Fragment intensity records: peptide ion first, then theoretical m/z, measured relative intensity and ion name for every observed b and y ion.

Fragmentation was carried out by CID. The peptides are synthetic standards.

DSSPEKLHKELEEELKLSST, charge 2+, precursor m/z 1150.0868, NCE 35
387.151  3 "b_4"
407.214  6 "y_4"
516.194  11 "b_5"
535.309  112 "y_5"
576.288  3 "b_10²⁺"
639.327  7 "y_11²⁺"
644.289  19 "b_6"
648.393  80 "y_6"
697.352  21 "b_12²⁺"
703.375  6 "y_12²⁺"
757.373  107 "b_7"
761.873  29 "b_13²⁺"
777.435  51 "y_7"
826.394  85 "b_14²⁺"
828.446  21 "y_14²⁺"
882.936  421 "b_15²⁺"
892.494  87 "y_15²⁺"
894.432  150 "b_8"
906.478  116 "y_8"
946.984  418 "b_16²⁺"
957.015  16 "y_16²⁺"
1003.526  732 "b_17²⁺"
1005.541  217 "y_17²⁺"
1022.527  122 "b_9"
1035.520  136 "y_9"
1047.042  561 "b_18²⁺"
1049.057  126 "y_18²⁺"
1090.558  462 "b_19²⁺"
1092.573  999 "y_19²⁺"
1148.604  1 "y_10"
1151.569  7 "b_10"
1264.653  103 "b_11"
1277.647  92 "y_11"
1393.696  148 "b_12"
1405.742  127 "y_12"
1522.738  91 "b_13"
1542.801  151 "y_13"
1651.781  130 "b_14"
1655.885  72 "y_14"
1764.865  136 "b_15"
1783.980  16 "y_15"
1892.960  18 "b_16"
1913.023  2 "y_16"

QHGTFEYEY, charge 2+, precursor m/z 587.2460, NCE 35
182.081  255 "y_1"
266.125  9 "b_2"
286.135  6 "b_5²⁺"
311.124  104 "y_2"
323.146  4 "b_3"
350.656  9 "b_6²⁺"
424.194  31 "b_4"
432.188  108 "b_7²⁺"
474.187  213 "y_3"
496.709  999 "b_8²⁺"
523.217  34 "y_8²⁺"
571.262  72 "b_5"
603.230  26 "y_4"
700.305  213 "b_6"
750.298  33 "y_5"
851.346  5 "y_6"
863.368  349 "b_7"
908.367  8 "y_7"
992.411  588 "b_8"

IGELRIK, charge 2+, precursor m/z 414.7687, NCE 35
147.113  76 "y_1"
171.113  215 "b_2"
260.197  63 "y_2"
265.195  17 "y_4²⁺"
285.174  51 "b_5²⁺"
300.155  160 "b_3"
329.716  210 "y_5²⁺"
358.227  712 "y_6²⁺"
416.298  1 "y_3"
529.382  411 "y_4"
569.341  163 "b_5"
658.425  419 "y_5"
682.425  257 "b_6"
715.446  999 "y_6"